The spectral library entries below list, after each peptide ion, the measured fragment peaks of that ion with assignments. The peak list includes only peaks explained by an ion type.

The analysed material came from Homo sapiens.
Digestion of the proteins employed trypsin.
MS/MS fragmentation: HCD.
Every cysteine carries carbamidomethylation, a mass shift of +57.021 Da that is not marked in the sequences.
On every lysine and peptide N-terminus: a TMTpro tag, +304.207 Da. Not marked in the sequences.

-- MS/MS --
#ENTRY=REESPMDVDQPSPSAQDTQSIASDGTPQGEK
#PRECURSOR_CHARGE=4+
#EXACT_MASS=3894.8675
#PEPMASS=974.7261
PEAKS
198.12=4 "int. QP-CO"|226.12=24 "int. QP"
230.11=4 "int. TQ"|244.09=4 "int. DQ"
283.14=5 "int. PQG"|374.22=9 "y4-H2O^2"
384.19=6 "int. PSAQ"|423.24=16 "y5-NH3^2"
431.75=63 "y5^2"|451.32=32 "y1"
499.21=10 "int. PSAQD"|575.28=37 "b7^2"
580.37=11 "y2"|624.82=9 "b8^2"
637.39=64 "y3"|682.33=55 "b9^2"
719.40=5 "b3"|746.36=78 "b10^2"
748.42=8 "y4-NH3"|765.44=12 "y4"
794.89=9 "b11^2"|806.43=6 "b4"
829.40=12 "b12-H2O^2"|838.40=40 "b12^2"
862.50=100 "y5"|921.94=4 "b14-NH3^2"
930.44=9 "b14^2"|956.96=4 "b15-H2O^2"
965.97=15 "b15^2"|1020.56=9 "y7"
1029.99=10 "b16^2"|1079.00=4 "b17-NH3^2"
1087.51=17 "b17^2"|1138.03=5 "b18^2"
1149.55=23 "b7"|1222.63=11 "y9"
1236.57=10 "b20-H2O^2"|1245.57=5 "b20^2"
1248.62=7 "b8"|1275.66=4 "y10-H2O"
1293.65=7 "y10"|1363.65=37 "b9"
1491.71=16 "b10"|1675.80=5 "b12"
Confidence: 0.99

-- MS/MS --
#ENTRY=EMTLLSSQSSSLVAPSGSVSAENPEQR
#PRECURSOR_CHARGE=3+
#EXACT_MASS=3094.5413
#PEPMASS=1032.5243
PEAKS
157.06=5 "int. SS-H2O"|175.07=6 "int. SS"
175.12=12 "y1"|185.09=5 "int. PS"
198.09=5 "int. SQ-H2O"|201.12=6 "int. LS"
216.10=17 "int. SQ"|285.12=11 "int. SSQ-H2O"
303.13=14 "int. SSQ"|303.18=19 "y2"
329.15=6 "int. PSGS"|390.16=6 "int. SSQS"
434.26=10 "b1"|512.25=8 "y4-NH3"
529.27=25 "y4"|565.30=8 "b2"
626.29=6 "y5-NH3"|643.31=23 "y5"
648.34=7 "b3-H2O"|666.35=30 "b3"
679.32=7 "y13^2"|679.82=8 "y13^2 isotope"
751.44=5 "a4"|761.42=7 "b4-H2O"
772.36=9 "y6"|779.43=89 "b4"
843.40=12 "y7"|892.51=82 "b5"
930.43=30 "y8"|961.54=9 "b6-H2O"
979.55=36 "b6"|1029.49=8 "y9"
1048.57=12 "b7-H2O"|1066.58=13 "b7"
1116.53=7 "y10"|1173.55=12 "y11"
1194.64=7 "b8"|1260.58=14 "y12"
1339.63=5 "y13-H2O"|1340.61=8 "y13-NH3"
1357.63=95 "y13"|1358.63=100 "y13 isotope"
1428.67=36 "y14"|1429.67=47 "y14 isotope"
1437.72=8 "b11-H2O"|1438.72=8 "b11-H2O isotope"
1527.74=16 "y15"|1528.74=18 "y15 isotope"
Confidence: 0.99